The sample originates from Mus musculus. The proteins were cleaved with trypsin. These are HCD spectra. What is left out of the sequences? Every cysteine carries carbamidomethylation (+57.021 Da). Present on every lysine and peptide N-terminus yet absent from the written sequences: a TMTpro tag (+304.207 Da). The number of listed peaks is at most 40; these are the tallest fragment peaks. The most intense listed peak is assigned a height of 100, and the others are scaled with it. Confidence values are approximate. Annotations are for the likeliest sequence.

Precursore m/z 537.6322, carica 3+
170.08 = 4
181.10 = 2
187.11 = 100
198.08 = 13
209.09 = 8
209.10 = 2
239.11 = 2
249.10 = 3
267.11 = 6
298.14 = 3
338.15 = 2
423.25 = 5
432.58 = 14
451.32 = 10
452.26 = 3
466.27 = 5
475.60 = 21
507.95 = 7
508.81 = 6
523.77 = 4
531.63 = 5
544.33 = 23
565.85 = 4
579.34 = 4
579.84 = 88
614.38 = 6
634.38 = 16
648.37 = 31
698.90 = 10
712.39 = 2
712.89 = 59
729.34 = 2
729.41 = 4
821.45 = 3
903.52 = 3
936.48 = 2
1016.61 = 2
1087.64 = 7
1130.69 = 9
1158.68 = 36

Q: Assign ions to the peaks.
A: 187.11 y2 +PA, 903.52 b5, 452.26 b5(2+), 1016.61 b6 +L, 508.81 b6(2+), 1087.64 b7 +A, 544.33 b7(2+), 1158.68 b8 +A, 579.84 b8(2+), 648.37 b9(2+) +H, 712.89 b10(2+) +E, 298.14 y3-H2O, 1130.69 a8, 531.63 precursor-H2O(3+), 209.10 internal AH, 239.11 internal HE-CO, 249.10 internal HE-H2O, 267.11 internal HE, 338.15 internal AHE

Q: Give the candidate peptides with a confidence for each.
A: RLEAELAAHEPA, probability 0.99

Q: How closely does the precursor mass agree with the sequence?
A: m/z calculated: 537.6322. Resulting error: -0.1 ppm.

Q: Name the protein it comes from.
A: Spectrin alpha chain, non-erythrocytic 1 (Sptan1, P16546), residues 1808 to 1819.

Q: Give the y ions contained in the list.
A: y2.